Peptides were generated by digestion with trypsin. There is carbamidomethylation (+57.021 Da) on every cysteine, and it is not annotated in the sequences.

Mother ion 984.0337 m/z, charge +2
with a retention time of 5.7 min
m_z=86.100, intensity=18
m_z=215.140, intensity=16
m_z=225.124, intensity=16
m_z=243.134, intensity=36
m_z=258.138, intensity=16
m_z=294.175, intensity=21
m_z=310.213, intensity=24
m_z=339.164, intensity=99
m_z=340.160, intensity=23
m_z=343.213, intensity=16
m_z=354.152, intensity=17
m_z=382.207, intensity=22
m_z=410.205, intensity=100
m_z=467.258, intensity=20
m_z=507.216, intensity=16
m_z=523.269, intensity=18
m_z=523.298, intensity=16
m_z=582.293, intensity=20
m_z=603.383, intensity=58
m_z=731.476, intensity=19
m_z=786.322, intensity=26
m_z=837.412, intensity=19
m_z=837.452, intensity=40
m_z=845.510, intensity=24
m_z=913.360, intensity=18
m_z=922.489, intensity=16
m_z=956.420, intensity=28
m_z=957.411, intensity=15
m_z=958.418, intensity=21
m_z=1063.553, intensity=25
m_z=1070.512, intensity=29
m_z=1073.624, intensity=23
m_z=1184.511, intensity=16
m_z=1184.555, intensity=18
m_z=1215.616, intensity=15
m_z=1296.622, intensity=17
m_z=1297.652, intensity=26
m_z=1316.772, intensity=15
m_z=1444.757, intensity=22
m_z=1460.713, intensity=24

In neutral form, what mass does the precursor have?
With 1.00728 as the proton mass, (m/z − 1.00728) × 2 = 1966.053 Da.

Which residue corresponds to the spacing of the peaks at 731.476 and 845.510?
The gap amounts to 114.034; the matching residue is asparagine (N) at residue mass 114.043.

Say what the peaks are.
y(2) (294.18) | y(5) (603.38) | y(6) (731.48) | y(7) (845.51) | y(9) (1073.62) | b(2) (225.12) | b(3) (339.16) | b(4) (410.21) | b(5) (523.30) | b(15) 2+ (837.45) | b(13)-NH3 (1444.76) | a(4) (382.21) | internal LE (243.13) | internal PLV (310.21)

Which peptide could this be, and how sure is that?
1. [-17.0265]-QLNALEELDINKPLVFK: 0.99

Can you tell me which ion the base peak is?
Identity of m/z 410.205: b(4) - the first 4 residues (QLNA), charge 1+.

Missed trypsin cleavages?
Missed cleavages: none.